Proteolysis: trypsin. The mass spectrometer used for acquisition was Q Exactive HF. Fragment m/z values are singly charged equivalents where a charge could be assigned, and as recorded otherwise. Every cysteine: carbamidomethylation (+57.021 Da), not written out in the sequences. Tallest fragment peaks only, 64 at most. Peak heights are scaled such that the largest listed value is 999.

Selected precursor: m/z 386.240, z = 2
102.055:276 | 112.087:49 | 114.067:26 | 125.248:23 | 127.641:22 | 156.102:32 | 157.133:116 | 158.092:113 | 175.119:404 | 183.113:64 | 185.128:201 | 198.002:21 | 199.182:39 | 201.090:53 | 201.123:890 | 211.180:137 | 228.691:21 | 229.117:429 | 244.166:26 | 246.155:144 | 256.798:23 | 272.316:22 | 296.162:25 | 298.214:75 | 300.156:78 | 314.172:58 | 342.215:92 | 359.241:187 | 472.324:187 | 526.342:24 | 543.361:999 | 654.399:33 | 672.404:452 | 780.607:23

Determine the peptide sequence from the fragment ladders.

The precursor, m/z 386.240 with charge state 2+, has neutral mass 770.465 Da.

y ladder, starting at 19.018 for water plus a proton, read from the C-terminus:
y1 175.119: +156.101 = R
y2 246.155: +71.036 = A
y3 359.241: +113.086 = L/I
y4 472.324: +113.083 = L/I
y5 543.361: +71.037 = A
y6 672.404: +129.043 = E
From the last y ion up to MH+: 99.07 = V

The b-ion series, read from the N-terminus, with a start of 1.007 (one proton):
b2 229.117: +228.110 = a gap (could be D + L/I, or E + V, or M + P, in either order)
b3 300.156: +71.039 = A

The peptide that matches is VEALLAR, with a calculated mass of 770.465 Da. The ladders do not distinguish L from I.

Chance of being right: 99%
Matched peaks: 175.119 y1, 246.155 y2, 359.241 y3, 472.324 y4, 543.361 y5, 672.404 y6, 229.117 b2, 300.156 b3, 158.092 y1-NH3, 342.215 y3-NH3, 526.342 y5-NH3, 654.399 y6-H2O, 201.123 a2, 157.133 internal AL-CO, 185.128 internal AL, 296.162 internal EAL-H2O, 298.214 internal ALL, 314.172 internal EAL, 102.055 Imm-E, 112.087 Imm-R-NH3